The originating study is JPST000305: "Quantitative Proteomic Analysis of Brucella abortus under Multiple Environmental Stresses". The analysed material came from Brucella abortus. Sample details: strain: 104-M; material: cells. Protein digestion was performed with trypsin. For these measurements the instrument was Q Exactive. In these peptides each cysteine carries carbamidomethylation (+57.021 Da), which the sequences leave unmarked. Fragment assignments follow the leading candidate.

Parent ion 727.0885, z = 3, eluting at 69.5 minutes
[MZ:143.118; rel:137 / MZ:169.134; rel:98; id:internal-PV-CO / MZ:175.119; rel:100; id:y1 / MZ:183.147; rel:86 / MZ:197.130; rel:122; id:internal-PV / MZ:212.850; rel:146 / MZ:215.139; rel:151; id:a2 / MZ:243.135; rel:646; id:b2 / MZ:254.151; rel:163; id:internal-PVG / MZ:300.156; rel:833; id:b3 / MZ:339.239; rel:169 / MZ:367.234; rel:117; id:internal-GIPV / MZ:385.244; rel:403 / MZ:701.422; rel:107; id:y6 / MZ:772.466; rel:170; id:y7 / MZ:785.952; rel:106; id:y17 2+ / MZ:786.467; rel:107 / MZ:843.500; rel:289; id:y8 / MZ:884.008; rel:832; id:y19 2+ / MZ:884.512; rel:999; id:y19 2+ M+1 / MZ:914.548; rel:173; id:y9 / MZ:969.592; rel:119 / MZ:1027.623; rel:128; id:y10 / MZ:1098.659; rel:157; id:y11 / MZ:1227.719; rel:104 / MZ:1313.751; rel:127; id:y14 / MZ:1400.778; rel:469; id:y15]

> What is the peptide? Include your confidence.
LEGIPVGISSGAALAAAIEVGKR
Posterior probability: 0.99
Other candidates: none

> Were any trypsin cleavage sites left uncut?
1 skipped, after K22.